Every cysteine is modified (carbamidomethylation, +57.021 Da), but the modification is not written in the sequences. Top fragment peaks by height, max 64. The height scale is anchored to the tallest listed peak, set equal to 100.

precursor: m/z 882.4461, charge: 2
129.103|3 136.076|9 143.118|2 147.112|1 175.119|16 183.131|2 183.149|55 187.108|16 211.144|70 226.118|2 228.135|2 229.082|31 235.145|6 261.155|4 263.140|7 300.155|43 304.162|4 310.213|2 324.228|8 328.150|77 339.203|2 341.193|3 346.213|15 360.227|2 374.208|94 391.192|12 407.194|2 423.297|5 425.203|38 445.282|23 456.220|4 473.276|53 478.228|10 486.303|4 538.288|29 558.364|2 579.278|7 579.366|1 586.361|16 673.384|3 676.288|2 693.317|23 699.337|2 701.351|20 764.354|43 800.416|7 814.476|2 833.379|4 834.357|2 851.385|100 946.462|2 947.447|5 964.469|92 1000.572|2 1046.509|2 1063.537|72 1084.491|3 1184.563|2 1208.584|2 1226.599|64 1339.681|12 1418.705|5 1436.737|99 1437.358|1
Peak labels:
175.119 y1
304.162 y2
391.192 y3
478.228 y4
579.278 y5
693.317 y6
764.354 y7
851.385 y8
964.469 y9
1063.537 y10
1226.599 y11
1339.681 y12
1436.737 y13
229.082 b2
328.150 b3
425.203 b4
538.288 b5
701.351 b6
800.416 b7
676.288 y6-NH3
833.379 y8-H2O
834.357 y8-NH3
946.462 y9-H2O
947.447 y9-NH3
1046.509 y10-NH3
1208.584 y11-H2O
407.194 b4-H2O
300.155 a3
183.149 int. PL-CO
211.144 int. PL
235.145 int. YV-CO
263.140 int. YV
310.213 int. VPL
374.208 int. PLY
473.276 int. VPLY
586.361 int. PLYVI
136.076 immonium Y
Possible peptides:
* (+42.01)-ADVPLYVISANTSSER, confident, 99%
Monoisotopic mass: 1762.8737 Da
Precursor mass error: +2.2 ppm
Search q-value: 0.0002
Order not fixed by the main ion series: A1-D2

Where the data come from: Biological source: Verticillium dahliae JR2. The sample: strain: JR2; material: mycelium; medium: potato dextrose medium; time: 5 days growth; extract: GFP-Trap pull-down eluate. The protease used was trypsin. Instrument of acquisition: Q Exactive HF. Fragment m/z values are singly charged equivalents where a charge could be assigned, and as recorded otherwise.